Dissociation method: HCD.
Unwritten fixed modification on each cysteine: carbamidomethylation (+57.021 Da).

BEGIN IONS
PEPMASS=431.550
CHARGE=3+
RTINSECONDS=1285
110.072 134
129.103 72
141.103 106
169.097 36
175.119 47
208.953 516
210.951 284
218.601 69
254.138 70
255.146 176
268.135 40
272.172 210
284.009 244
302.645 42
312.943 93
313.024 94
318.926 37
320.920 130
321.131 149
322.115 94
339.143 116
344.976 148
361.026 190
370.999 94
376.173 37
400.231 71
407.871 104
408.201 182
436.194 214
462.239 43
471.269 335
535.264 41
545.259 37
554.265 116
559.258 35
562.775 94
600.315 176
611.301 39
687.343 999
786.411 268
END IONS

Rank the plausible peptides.
APSNHVSEAQPR - 0.99

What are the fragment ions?
110.072 Imm-H | 141.103 a2 | 169.097 b2 | 175.119 y1 | 255.146 y2-17 | 272.172 y2 | 321.131 internal SNH-18 | 339.143 internal SNH | 400.231 y3 | 407.871 y11^3+ | 436.194 internal PSNH | 462.239 y8^2+ | 471.269 y4 | 535.264 internal PSNHV | 554.265 y10-17^2+ | 562.775 y10^2+ | 600.315 y5 | 611.301 y11^2+ | 687.343 y6 | 786.411 y7